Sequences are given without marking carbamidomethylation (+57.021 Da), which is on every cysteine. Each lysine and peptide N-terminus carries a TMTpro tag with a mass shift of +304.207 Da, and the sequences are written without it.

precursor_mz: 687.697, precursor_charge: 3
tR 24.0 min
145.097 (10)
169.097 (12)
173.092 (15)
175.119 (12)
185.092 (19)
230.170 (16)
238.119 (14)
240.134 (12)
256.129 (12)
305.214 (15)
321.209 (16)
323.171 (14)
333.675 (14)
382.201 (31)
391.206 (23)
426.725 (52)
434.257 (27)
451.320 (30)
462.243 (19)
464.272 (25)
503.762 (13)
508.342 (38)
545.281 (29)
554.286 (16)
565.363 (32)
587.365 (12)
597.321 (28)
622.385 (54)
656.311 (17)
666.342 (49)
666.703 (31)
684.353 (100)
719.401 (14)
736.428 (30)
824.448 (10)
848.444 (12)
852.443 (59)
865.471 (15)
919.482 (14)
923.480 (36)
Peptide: EYSPAATTAENGGGK
Assignment confidence: very high
Chemical formula: C76[13C]14H143N19[15N]4O31
Cleavages seen: 11 of 14
Measured neutral mass: 2060.069 Da
Assignments:
145.097 (10) AT-CO internal
169.097 (12) PA internal
173.092 (15) AT internal
175.119 (12) unknown
185.092 (19) SP internal
230.170 (16) unknown
238.119 (14) SPA-H2O internal
240.134 (12) PAA internal
256.129 (12) SPA internal
305.214 (15) whole tag
321.209 (16) unknown
323.171 (14) unknown
333.675 (14) unknown
382.201 (31) unknown
391.206 (23) unknown
426.725 (52) unknown
434.257 (27) b1
451.320 (30) y1
462.243 (19) unknown
464.272 (25) unknown
503.762 (13) unknown
508.342 (38) y2
545.281 (29) unknown
554.286 (16) unknown
565.363 (32) y3
587.365 (12) unknown
597.321 (28) b2
622.385 (54) y4
656.311 (17) unknown
666.342 (49) b3-H2O
666.703 (31) unknown
684.353 (100) b3
719.401 (14) y5-NH3
736.428 (30) y5
824.448 (10) a5
848.444 (12) y6-NH3
852.443 (59) b5
865.471 (15) y6
919.482 (14) y7-NH3
923.480 (36) b6

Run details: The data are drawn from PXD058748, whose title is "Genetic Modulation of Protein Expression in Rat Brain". The sample is from Rattus norvegicus. Experimental condition: material: whole brain. Protease: trypsin. Spectra were recorded on Orbitrap Fusion using HCD fragmentation.